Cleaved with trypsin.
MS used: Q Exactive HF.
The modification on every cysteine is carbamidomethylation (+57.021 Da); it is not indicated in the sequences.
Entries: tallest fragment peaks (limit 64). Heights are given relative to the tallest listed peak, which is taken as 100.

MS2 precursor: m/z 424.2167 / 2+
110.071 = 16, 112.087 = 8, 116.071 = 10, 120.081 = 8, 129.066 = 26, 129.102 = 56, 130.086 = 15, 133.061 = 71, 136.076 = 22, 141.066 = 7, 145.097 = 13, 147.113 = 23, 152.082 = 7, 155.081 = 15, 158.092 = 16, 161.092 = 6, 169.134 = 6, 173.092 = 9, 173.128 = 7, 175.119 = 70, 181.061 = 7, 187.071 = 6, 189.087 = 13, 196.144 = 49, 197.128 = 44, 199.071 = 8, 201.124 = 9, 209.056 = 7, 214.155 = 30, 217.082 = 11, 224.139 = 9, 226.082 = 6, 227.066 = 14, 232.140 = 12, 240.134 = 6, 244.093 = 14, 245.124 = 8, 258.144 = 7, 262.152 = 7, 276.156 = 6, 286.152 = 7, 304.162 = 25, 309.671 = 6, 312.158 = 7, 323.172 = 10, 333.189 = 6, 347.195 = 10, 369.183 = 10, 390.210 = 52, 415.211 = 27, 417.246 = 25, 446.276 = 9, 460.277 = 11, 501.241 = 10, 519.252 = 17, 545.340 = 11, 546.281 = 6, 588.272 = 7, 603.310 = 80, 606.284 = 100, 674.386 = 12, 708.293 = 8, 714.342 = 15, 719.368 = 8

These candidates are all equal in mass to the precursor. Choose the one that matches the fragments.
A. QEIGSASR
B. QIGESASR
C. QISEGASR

Which one? C, QISEGASR. Totals of matched b and y ions: 4 for A, 5 for B and 7 for C.

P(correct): 0.99
Interpreted peaks: 175.12 (y1), 262.15 (y2), 333.19 (y3), 390.21 (y4), 519.25 (y5), 606.28 (y6), 719.37 (y7), 158.09 (y1-NH3), 245.12 (y2-NH3), 501.24 (y5-H2O), 588.27 (y6-H2O), 224.14 (b2-H2O), 312.16 (b3-NH3), 214.16 (a2), 415.21 (parent-H2O(2+)), 112.09 (Imm-R-NH3)